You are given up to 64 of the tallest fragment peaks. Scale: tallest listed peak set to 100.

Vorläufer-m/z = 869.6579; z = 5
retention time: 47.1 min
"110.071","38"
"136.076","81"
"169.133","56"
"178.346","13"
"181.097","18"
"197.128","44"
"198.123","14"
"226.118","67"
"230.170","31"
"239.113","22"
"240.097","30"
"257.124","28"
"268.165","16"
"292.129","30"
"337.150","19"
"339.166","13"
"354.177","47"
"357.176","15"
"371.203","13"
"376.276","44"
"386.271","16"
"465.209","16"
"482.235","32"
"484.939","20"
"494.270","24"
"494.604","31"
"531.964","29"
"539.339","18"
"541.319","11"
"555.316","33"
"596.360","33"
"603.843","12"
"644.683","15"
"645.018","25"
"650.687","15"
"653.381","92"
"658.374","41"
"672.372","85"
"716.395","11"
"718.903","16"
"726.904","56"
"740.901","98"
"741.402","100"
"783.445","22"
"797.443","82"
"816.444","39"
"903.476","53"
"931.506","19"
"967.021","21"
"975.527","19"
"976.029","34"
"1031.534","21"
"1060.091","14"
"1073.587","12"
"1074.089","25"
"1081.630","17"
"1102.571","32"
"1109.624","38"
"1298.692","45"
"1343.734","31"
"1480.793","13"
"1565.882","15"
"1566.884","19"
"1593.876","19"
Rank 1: (tmt)-RPLEQQQPHHIPTSAPVYQQPQQQPVAQSYGGYK(tmt) (99%)
Molecular formula: C189[13C]8H301N53[15N]2O56
Share of listed intensity explained: 81%
Bond coverage: 17 of 33
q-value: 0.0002
Source protein: LIM and SH3 domain protein 1 (LASP1, Q14847)
Residues: 154-187
Protein's organism: Homo sapiens
Observed mass: 4343.253 Da
Annotated peaks: 110.071 [imm H]; 136.076 [imm Y]; 169.133 [PV-CO internal]; 197.128 [PV internal]; 198.123 [QP-CO internal]; 226.118 [QP internal]; 230.170 [whole tag]; 257.124 [QQ internal]; 268.165 [APV internal]; 292.129 [YQ internal]; 354.177 [QQP internal]; 357.176 [PTSA internal]; 376.276 [y1]; 386.271 [b1]; 482.235 [QQQP internal]; 494.270 [b10³⁺]; 494.604 [b10³⁺ iso1]; 531.964 [b11³⁺]; 539.339 [y2]; 555.316 [b7²⁺]; 596.360 [y3]; 603.843 [b8²⁺]; 650.687 [b15³⁺]; 653.381 [y4]; 672.372 [b9²⁺]; 740.901 [b10²⁺]; 741.402 [b10²⁺ iso1]; 797.443 [b11²⁺]; 816.444 [y5]; 903.476 [y6]; 967.021 [b15-NH3²⁺]; 975.527 [b15²⁺]; 976.029 [b15²⁺ iso1]; 1031.534 [y7]; 1073.587 [b17²⁺]; 1074.089 [b17²⁺ iso1]; 1081.630 [a7]; 1102.571 [y8]; 1109.624 [b7]; 1298.692 [y10]; 1343.734 [b9]; 1480.793 [b10]; 1565.882 [a11]; 1566.884 [a11 iso1]; 1593.876 [b11]

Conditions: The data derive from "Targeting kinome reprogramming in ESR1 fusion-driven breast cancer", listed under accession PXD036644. Species listed for the study: Homo sapiens and Mus musculus. The proteins had been digested by trypsin. Acquisition: HCD on LTQ Orbitrap.